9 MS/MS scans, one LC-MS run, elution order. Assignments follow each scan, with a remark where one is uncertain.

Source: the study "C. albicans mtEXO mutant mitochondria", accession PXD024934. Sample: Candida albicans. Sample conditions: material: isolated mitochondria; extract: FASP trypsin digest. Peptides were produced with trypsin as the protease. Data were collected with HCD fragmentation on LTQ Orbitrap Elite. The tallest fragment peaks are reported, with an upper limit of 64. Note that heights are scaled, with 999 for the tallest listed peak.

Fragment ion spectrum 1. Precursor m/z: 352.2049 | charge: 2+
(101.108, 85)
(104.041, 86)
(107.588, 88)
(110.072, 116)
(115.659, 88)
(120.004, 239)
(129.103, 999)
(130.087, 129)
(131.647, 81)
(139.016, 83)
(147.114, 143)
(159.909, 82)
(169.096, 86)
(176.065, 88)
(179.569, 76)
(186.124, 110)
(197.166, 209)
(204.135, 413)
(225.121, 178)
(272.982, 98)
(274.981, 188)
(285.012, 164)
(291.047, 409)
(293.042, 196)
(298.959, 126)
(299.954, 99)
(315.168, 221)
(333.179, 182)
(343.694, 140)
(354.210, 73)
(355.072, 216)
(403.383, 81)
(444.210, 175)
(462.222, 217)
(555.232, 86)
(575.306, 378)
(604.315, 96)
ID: unknown

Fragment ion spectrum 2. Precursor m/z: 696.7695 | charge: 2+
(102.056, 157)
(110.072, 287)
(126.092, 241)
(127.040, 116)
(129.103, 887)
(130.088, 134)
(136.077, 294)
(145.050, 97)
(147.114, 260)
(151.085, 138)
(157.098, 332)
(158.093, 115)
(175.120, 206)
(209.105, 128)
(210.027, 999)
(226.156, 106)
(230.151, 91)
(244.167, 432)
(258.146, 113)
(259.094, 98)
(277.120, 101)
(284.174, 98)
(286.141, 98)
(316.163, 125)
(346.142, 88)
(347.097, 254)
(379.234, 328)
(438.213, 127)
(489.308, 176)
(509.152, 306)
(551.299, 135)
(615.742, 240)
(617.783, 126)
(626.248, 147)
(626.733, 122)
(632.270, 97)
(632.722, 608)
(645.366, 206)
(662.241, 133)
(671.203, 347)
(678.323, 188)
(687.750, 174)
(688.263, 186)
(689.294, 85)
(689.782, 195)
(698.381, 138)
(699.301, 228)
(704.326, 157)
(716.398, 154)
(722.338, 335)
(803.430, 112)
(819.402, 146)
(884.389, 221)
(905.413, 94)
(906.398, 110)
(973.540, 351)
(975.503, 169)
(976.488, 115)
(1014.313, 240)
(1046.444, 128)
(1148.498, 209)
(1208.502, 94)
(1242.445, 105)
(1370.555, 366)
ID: no confident match

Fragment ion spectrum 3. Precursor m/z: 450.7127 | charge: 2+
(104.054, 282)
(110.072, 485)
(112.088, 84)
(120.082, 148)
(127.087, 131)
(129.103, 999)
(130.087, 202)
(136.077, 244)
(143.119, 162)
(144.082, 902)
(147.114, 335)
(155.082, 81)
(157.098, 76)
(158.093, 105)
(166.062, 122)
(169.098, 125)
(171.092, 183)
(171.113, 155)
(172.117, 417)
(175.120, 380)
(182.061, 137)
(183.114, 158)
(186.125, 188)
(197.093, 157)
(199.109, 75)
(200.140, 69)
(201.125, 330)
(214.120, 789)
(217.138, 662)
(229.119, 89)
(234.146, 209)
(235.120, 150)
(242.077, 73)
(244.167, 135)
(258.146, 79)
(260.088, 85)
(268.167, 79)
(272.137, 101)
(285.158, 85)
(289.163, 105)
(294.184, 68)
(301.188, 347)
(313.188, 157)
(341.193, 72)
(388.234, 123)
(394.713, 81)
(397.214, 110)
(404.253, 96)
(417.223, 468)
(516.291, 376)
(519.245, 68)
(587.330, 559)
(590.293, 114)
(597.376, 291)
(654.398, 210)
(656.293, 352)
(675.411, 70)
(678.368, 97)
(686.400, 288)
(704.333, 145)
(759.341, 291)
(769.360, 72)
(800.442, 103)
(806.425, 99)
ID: MIGSDYSK (0.85)
Explained intensity: 24%
Assignments: imm(M) 104.054; y1-18 129.103; y1-17 130.087; imm(Y) 136.077; y1 147.114; a2 217.138; y2 234.146; y3 397.214; y6 656.293
Apparently also in the isolation window: VNVAVGAGGR (2+), giving y1 175.120; b2 214.120; y3 289.163; b3 313.188; y5 417.223; y6 516.291; y7 587.330; y8 686.400; y9 800.442

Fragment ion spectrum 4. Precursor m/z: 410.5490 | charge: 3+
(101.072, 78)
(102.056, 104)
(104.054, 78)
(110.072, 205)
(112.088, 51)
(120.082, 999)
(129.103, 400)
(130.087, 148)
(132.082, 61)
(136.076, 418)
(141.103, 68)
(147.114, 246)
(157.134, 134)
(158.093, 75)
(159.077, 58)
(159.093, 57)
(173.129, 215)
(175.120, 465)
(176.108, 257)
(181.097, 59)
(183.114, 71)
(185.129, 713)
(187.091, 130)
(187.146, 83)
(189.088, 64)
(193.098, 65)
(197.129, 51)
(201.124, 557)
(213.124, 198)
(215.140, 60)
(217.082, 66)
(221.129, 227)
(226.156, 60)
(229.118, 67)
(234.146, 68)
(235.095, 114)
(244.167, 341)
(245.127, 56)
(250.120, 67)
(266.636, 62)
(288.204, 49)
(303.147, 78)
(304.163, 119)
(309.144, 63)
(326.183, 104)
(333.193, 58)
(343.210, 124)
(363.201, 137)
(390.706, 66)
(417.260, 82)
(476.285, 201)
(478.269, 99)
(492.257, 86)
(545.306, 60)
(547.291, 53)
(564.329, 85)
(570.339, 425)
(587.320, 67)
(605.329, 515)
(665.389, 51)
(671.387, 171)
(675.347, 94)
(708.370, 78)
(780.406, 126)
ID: not identified

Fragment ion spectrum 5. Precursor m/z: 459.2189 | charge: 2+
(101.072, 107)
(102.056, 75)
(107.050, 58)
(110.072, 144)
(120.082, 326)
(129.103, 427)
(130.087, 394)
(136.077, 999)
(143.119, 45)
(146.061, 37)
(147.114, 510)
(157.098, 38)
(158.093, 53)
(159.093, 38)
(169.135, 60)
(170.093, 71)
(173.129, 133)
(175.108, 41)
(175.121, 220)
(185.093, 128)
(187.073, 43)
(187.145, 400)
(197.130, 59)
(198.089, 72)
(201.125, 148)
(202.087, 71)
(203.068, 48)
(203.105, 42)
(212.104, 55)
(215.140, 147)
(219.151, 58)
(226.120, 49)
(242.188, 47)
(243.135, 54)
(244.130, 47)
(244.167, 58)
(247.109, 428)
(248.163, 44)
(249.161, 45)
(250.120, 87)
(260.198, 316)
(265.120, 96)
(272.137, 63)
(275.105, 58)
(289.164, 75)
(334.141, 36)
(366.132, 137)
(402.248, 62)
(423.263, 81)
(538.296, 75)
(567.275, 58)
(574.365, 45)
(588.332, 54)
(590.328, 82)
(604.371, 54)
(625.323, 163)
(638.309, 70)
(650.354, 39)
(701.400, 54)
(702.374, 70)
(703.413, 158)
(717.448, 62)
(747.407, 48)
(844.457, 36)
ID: EYSDYLK (0.90)
Explained intensity: 43%
Species: Candida albicans
Assignments: a1 102.056; y1-18 129.103; y1-17 130.087; imm(Y) 136.077; y1 147.114; y2-18 242.188; y2 260.198; a2 265.120; b2-18 275.105; internal-YSD 366.132; y3 423.263; y4 538.296; y5 625.323

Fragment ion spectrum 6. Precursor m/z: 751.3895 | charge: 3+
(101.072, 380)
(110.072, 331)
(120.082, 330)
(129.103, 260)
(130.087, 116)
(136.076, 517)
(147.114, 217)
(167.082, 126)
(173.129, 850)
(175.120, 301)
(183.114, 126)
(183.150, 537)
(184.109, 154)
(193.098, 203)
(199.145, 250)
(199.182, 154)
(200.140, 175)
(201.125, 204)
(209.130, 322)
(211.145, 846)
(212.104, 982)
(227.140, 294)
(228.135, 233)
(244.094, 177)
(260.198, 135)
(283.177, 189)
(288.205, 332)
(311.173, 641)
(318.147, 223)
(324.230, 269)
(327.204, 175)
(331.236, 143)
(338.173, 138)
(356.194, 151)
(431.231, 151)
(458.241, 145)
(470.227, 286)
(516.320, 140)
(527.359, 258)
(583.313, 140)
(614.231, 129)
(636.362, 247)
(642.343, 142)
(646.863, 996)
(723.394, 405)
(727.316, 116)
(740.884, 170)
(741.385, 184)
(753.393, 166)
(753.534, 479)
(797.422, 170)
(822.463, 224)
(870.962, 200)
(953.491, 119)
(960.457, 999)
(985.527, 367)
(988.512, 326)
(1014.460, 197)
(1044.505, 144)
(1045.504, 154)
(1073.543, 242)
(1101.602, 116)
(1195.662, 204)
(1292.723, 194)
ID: unassigned

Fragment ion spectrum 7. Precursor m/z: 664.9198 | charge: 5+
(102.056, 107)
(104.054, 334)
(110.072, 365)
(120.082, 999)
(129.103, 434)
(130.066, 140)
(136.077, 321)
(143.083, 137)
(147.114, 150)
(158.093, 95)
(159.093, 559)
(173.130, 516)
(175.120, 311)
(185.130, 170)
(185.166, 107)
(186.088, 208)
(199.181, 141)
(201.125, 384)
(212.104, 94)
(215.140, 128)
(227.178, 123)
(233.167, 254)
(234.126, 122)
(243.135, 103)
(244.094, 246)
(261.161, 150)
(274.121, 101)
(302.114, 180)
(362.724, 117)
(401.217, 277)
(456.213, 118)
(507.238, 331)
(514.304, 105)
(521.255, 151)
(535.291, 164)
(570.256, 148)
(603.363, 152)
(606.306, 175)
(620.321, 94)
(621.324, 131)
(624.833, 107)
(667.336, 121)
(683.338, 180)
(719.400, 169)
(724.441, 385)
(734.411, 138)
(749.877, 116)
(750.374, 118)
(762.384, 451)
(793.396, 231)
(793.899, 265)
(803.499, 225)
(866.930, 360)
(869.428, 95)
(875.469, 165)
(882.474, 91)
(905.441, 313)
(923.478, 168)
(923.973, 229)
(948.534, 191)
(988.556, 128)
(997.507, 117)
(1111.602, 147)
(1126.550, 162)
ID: none found

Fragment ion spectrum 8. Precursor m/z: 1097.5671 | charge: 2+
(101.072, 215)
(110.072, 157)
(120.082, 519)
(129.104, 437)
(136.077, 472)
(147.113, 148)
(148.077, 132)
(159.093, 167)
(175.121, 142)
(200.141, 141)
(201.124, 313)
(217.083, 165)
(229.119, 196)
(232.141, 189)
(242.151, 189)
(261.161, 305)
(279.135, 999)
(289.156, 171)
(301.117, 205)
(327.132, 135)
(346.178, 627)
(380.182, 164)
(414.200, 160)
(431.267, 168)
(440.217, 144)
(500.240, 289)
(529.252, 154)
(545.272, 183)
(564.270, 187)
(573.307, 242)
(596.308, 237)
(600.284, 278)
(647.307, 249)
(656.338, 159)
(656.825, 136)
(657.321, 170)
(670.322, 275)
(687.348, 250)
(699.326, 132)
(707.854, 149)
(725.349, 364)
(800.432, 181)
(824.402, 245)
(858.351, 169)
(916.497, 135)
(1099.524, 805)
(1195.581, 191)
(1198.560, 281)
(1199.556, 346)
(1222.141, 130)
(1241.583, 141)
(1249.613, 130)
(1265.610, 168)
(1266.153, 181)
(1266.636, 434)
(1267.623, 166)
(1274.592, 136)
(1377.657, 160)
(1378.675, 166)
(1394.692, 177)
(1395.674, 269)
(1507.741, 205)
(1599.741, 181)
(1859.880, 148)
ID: unidentified

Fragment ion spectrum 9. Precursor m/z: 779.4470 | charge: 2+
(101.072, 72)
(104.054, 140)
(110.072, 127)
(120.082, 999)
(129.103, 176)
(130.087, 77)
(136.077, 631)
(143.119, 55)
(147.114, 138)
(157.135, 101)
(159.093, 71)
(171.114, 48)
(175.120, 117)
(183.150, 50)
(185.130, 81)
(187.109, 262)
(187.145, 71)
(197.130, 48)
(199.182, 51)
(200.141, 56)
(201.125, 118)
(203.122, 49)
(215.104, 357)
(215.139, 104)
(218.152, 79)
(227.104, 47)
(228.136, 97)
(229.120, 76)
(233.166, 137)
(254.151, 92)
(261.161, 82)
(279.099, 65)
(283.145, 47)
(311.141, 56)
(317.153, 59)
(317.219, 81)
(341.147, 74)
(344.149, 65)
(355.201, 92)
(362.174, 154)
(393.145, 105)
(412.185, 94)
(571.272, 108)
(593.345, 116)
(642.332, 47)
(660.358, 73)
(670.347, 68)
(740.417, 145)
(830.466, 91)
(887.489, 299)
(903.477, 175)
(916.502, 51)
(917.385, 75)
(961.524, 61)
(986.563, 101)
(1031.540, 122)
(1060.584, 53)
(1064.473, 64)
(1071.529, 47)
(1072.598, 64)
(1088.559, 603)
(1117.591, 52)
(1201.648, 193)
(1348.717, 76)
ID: ASLTIIDDILNIEK (0.60)
Assignments: y1-18 129.103; y1-17 130.087; y1 147.114; b3-18 254.151; b4-18 355.201; y10^2+ 593.345; y9 1072.598